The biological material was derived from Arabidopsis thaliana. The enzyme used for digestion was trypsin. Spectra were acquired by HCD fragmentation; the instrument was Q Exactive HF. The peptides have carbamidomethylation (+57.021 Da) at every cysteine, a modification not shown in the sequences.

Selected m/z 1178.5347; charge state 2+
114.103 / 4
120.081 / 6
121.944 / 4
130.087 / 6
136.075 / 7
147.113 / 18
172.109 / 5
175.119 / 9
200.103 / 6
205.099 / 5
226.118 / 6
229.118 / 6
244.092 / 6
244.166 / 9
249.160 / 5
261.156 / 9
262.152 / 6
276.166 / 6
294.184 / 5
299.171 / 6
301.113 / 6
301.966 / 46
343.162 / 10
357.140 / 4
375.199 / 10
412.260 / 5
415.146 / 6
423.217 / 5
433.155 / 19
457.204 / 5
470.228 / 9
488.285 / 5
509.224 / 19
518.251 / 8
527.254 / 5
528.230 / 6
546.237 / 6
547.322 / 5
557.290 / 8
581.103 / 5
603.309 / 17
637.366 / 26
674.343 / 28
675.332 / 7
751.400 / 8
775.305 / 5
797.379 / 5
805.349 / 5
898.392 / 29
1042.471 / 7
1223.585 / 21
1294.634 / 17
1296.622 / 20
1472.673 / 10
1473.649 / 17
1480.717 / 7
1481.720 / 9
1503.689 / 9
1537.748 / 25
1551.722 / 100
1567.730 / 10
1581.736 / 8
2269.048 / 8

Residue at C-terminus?
K, lysine.

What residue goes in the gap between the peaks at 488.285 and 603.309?
Spacing 115.024 -> aspartate (D), residue mass 115.027.

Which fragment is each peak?
y1+ +K (147.113), y2+ +N (261.156), y3+ +N (375.199), y4+ +L (488.285), y5+ +D (603.309), y6+ +A (674.343), y11+ (1223.585), y12+ +A (1294.634), y13+ +W (1480.717), y14+ +T (1581.736), b4+ (433.155), b5+ +I (546.237), b7+ +ND (775.305), y1-NH3+ (130.087), b4-H2O+ (415.146), b5-H2O+ (528.230), int(DIN) (343.162), int(DLNN) (457.204), y13+ M+1 (1481.720)

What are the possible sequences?
TTDDINDTWASM[Oxidation]TTIADLNNK
Confidence: firm, 99%

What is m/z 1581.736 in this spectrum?
m/z 1581.736 = y14+; the last 14 residues (TWASMTTIADLNNK), charge 1+.

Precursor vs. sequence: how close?
A theoretical m/z of 1178.5341 puts the error at +0.5 ppm.

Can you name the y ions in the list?
y1, y2, y3, y4, y5, y6, y11, y12, y13 and y14.

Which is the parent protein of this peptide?
Alpha-galactosidase 3 (AGAL3, Q8VXZ7), residues 245 to 265; the same sequence is also encoded elsewhere (other genes: 3).